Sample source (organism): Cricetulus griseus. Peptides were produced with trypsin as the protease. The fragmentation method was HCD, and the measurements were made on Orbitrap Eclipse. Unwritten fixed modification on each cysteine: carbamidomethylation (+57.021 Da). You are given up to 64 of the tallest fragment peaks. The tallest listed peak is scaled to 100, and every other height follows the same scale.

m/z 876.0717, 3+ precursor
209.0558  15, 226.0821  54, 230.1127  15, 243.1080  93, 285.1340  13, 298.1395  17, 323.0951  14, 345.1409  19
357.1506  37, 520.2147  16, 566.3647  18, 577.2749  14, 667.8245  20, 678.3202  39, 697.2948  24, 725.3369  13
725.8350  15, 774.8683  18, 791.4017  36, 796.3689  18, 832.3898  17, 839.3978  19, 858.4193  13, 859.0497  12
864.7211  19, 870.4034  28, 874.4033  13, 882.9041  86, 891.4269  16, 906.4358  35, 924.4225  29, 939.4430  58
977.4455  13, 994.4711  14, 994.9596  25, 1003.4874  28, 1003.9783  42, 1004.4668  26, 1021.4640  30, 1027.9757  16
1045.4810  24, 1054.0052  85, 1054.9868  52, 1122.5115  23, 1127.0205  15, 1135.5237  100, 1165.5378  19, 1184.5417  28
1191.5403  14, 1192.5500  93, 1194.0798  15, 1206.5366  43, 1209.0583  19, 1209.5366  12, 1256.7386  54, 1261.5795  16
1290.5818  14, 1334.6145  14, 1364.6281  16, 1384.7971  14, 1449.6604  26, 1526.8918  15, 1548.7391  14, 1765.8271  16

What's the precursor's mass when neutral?
The expression (m/z − 1.00728) × 3 evaluates to 2625.193 Da.

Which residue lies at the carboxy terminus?
Residue: arginine (R).

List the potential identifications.
1. NQNYTQLSEVDKANDDLTECIR [secure]

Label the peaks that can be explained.
y4 577.2749
y5 +T 678.3202
y6 +L 791.4017
y7 +D 906.4358
y8 +D 1021.4640
y9 +N 1135.5237
y10 +A 1206.5366
y11 +K 1334.6145
y11++ 667.8245
y12 +D 1449.6604
y12++ 725.3369
y13 +V 1548.7391
y13++ 774.8683
y14++ +E 839.3978
y15++ +S 882.9041
y16++ +L 939.4430
y17++ +Q 1003.4874
y18++ +T 1054.0052
y20++ +NY 1192.5500
b2 +NQ 243.1080
b3 +N 357.1506
b4 +Y 520.2147
y15-NH3++ 874.4033
y17-H2O++ 994.4711
y17-NH3++ 994.9596
y18-NH3++ 1045.4810
y19-NH3++ 1127.0205
b2-NH3 226.0821
precursor-NH3+++ 870.4034
internal-TQ 230.1127
y12++ isotope 725.8350

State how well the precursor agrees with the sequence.
The theoretical m/z is 876.0732, which gives an error of -1.7 ppm.

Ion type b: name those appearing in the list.
b2, b3 and b4.